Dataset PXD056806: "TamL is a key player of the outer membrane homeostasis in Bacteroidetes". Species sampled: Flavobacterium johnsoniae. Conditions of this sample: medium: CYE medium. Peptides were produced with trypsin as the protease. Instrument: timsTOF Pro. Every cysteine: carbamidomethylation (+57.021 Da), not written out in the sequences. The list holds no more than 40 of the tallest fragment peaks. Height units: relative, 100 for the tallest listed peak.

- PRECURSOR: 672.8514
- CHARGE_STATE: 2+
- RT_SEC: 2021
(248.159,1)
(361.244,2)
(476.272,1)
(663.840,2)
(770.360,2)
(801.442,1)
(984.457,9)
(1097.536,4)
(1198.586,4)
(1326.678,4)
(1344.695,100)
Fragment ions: y2 = 248.159; y3 = 361.244; y4 = 476.272; y7 = 801.442; b6 = 770.360; b8 = 984.457; b9 = 1097.536; b10 = 1198.586; p-H2O++ = 663.840; p = 1344.695
Rank 1: CNLRPEVDITK
Probability correct: 0.99
Modified residues: only the fixed ones | Calculated monoisotopic mass: 1343.6867 Da | Precursor error: +1.1 ppm | Explained intensity: 97% | Specificity: one end was not made by the enzyme